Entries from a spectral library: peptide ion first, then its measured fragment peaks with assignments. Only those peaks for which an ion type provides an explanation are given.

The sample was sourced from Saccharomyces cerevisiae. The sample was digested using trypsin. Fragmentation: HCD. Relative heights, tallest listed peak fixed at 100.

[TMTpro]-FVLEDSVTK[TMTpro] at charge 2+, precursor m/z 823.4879
120.0806 = 8 imm(F)
305.2143 = 37 cleaved tag
424.2877 = 32 a1
451.3199 = 59 y1
452.2827 = 100 b1
523.3568 = 14 a2
551.3513 = 70 b2
552.3676 = 82 y2
651.4364 = 20 y3
664.4356 = 44 b3
738.4675 = 71 y4
765.4839 = 9 a4
793.4773 = 46 b4
814.4838 = 7 p-H2O^2
853.4948 = 36 y5
908.5045 = 76 b5
965.5152 = 5 y6-NH3
967.5447 = 6 a6
977.5258 = 15 b6-H2O
982.5374 = 36 y6
995.5364 = 53 b6
1066.6084 = 8 a7
1076.5940 = 23 b7-H2O
1094.6050 = 44 b7
1095.6196 = 45 y7
1177.6351 = 6 b8-H2O
1194.6877 = 29 y8
1195.6519 = 26 b8
Conf.: very strong

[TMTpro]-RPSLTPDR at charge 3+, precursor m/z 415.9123
112.0869 = 11 imm(R-NH3)
157.0971 = 6 int PS-CO
157.1083 = 4 y1-H2O
158.0923 = 11 y1-NH3
175.1188 = 100 y1
185.0919 = 8 int PS
213.0867 = 8 int PD
231.1614 = 9 b1^2
273.1191 = 9 y2-NH3
280.1653 = 4 int PSL-H2O
290.1455 = 4 y2
298.1758 = 5 int PSL
305.2142 = 14 cleaved tag
370.1719 = 27 y3-NH3
379.7458 = 4 b4^2
387.1984 = 26 y3
399.2235 = 4 int PSLT
430.2701 = 13 b5^2
471.2191 = 3 y4-NH3
488.2460 = 17 y4
536.3093 = 11 b7^2
601.3298 = 10 y5
628.3739 = 16 b3-NH3
688.3615 = 17 y6
741.4584 = 3 b4-NH3
767.4033 = 7 y7-H2O
785.4136 = 83 y7
Conf.: very strong

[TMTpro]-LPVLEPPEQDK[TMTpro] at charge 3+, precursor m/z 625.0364
199.1075 = 7 int EP-CO
227.1021 = 10 int EP
305.2141 = 22 cleaved tag
324.1556 = 6 int EPP
390.3030 = 17 a1
418.2987 = 100 b1
451.3203 = 43 y1
460.7542 = 15 y5^2
509.2809 = 75 y6^2
566.3471 = 13 y2
567.2383 = 7 int PPEQD
614.4198 = 35 b3
677.3785 = 7 y3-NH3
694.4036 = 17 y3
727.5027 = 16 b4
823.4476 = 9 y4
856.5454 = 36 b5
920.4999 = 28 y5
Conf.: very strong

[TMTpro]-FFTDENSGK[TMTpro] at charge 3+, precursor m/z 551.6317
120.0806 = 27 imm(F)
145.0605 = 4 int SG
174.0870 = 4 int NS-CO
199.0710 = 5 int TD-H2O
202.0818 = 7 int NS
217.0814 = 17 int TD
245.0764 = 14 int DE
305.2140 = 27 cleaved tag
346.6985 = 4 y4-NH3^2
424.2878 = 14 a1
451.3199 = 61 y1
452.2829 = 100 b1
508.3415 = 98 y2
571.3565 = 13 a2
577.3629 = 4 y3-H2O
595.3735 = 48 y3
599.3511 = 72 b2
672.4036 = 6 a3
682.3863 = 16 b3-H2O
692.3896 = 21 y4-NH3
700.3988 = 28 b3
709.4159 = 15 y4
815.4256 = 91 b4
821.4319 = 5 y5-NH3
916.4726 = 10 a5
944.4682 = 32 b5
1058.5103 = 5 b6
Conf.: very strong

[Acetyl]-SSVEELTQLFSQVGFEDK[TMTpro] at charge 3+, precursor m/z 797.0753
120.0806 = 56 imm(F)
177.1020 = 25 int GF-CO
199.0708 = 15 b2-H2O
205.0968 = 16 int GF
216.0977 = 19 int SQ
229.1180 = 12 int VE
230.1131 = 18 int TQ
259.0922 = 15 int EE
288.1558 = 12 a3
298.1395 = 34 b3-H2O
305.2138 = 22 cleaved tag
316.1504 = 54 b3
343.1976 = 23 int LTQ
358.1621 = 12 int VEE
445.1924 = 33 b4
451.3205 = 72 y1
566.3477 = 81 y2
574.2352 = 42 b5
695.3898 = 59 y3
788.3649 = 16 b7
842.4547 = 40 y4
899.4797 = 100 y5
998.5466 = 18 y6
1029.5107 = 23 b9
1360.7046 = 17 y9
Conf.: very strong

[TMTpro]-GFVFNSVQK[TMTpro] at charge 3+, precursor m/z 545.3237
120.0804 = 40 imm(F)
159.1123 = 7 int SV-CO
184.0710 = 10 int NS-H2O
187.1075 = 1 int SV
202.0813 = 3 int NS
262.1180 = 12 int FN
281.6789 = 13 y2-NH3^2
290.1922 = 4 y2^2
305.2137 = 6 cleaved tag
331.1391 = 12 int FNS-H2O
349.1497 = 2 int FNS
362.2348 = 5 b1
451.3193 = 48 y1
481.3085 = 8 a2
509.3038 = 47 b2
561.3671 = 8 y2-H2O
562.3514 = 25 y2-NH3
579.3777 = 59 y2
608.3718 = 100 b3
678.4456 = 10 y3
727.4442 = 9 a4
755.4398 = 45 b4
765.4779 = 6 y4
841.4854 = 2 a5
869.4825 = 14 b5
879.5210 = 1 y5
928.5182 = 4 a6
938.5035 = 23 b6-H2O
956.5142 = 11 b6
1055.5803 = 1 b7
Conf.: very strong